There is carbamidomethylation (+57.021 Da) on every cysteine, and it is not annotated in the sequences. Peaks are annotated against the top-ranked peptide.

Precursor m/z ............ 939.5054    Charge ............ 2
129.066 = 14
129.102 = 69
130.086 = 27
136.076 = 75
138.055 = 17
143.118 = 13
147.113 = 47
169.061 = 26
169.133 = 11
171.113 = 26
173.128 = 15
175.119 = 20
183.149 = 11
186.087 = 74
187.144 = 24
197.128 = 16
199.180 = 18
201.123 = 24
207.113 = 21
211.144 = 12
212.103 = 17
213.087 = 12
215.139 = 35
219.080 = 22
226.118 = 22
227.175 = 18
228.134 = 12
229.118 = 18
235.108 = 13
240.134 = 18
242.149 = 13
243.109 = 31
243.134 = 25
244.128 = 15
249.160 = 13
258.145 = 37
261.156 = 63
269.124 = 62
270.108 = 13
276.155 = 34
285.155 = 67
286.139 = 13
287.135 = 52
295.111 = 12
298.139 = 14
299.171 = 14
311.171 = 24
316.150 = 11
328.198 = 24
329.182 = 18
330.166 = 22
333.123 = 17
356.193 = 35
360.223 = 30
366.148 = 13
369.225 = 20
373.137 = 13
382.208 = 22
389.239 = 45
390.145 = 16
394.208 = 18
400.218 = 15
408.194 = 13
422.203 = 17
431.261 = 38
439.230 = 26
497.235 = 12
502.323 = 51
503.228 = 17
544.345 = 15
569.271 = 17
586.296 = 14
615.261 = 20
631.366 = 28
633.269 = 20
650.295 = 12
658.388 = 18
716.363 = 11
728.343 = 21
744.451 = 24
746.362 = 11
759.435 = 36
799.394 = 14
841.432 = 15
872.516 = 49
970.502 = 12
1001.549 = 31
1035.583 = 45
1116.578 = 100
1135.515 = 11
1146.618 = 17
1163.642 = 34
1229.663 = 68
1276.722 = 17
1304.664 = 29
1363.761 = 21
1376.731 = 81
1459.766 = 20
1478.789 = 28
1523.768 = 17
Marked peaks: 147.113 (y1), 261.156 (y2), 360.223 (y3), 431.261 (y4), 544.345 (y5), 658.388 (y6), 759.435 (y7), 872.516 (y8), 1035.583 (y9), 1163.642 (y10), 1276.722 (y11), 1363.761 (y12), 1478.789 (y13), 186.087 (b2), 287.135 (b3), 400.218 (b4), 129.102 (y1-H2O), 130.086 (y1-NH3), 244.128 (y2-NH3), 1146.618 (y10-NH3), 169.061 (b2-NH3), 269.124 (b3-H2O), 270.108 (b3-NH3), 382.208 (b4-H2O), 497.235 (b5-H2O), 285.155 (int AVN), 298.139 (int LDS-H2O), 299.171 (int NLA), 311.171 (int SLQ-H2O), 316.150 (int LDS), 329.182 (int SLQ), 330.166 (int TLD), 136.076 (imm. Y)
Possible peptides:
- GQTLDSLQYLTNLAVNK | 0.99
PTMs: none | Theoretical neutral mass: 1876.9894 Da | Precursor mass error: +3.6 ppm | Cleavages seen: 15 of 16 | From protein: RNA-binding protein KhpB (khpB, C7GCL1) | Position in protein: 108-124 | Precursor neutral mass: 1876.996 Da

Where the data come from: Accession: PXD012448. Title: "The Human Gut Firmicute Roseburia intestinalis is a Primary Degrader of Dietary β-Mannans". Species of origin: Roseburia intestinalis L1-82. Experimental condition: strain: L1-82; genome: PRJNA30005; medium: YCFA with 0.5% glucose; time: mid-exponential phase. The protease used was trypsin. Which instrument and fragmentation? Q Exactive and HCD.